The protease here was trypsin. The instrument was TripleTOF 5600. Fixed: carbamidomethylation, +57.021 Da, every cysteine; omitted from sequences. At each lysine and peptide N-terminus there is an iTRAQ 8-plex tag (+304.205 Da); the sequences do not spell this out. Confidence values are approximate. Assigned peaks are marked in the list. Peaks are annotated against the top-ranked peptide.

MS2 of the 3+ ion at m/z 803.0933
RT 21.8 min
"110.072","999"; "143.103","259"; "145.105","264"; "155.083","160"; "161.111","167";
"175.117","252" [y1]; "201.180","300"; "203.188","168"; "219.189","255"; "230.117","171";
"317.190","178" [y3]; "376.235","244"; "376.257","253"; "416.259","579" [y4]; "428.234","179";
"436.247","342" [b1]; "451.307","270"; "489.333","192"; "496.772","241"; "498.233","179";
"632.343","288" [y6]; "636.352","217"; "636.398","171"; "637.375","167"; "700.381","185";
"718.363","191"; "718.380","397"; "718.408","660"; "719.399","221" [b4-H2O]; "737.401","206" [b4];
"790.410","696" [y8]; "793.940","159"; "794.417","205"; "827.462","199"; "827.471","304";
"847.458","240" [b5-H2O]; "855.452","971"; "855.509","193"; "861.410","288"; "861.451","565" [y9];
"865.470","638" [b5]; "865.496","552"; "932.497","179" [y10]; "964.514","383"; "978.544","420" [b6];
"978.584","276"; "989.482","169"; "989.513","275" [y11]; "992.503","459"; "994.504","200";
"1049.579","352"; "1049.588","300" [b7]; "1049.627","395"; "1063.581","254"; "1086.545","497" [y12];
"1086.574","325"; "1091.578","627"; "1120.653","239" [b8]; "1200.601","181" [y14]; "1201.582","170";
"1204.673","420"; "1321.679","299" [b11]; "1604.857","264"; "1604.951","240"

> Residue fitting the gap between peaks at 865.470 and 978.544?
Between the peaks lies a gap of 113.074, matching leucine or isoleucine (L/I), for which the residue mass is 113.084.

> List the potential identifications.
MTVTQLAASGGPGAASATDVAAR
ID confidence: very strong, 99%

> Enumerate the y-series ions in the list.
y1, y3, y4, y6, y8, y9, y10, y11, y12 and y14.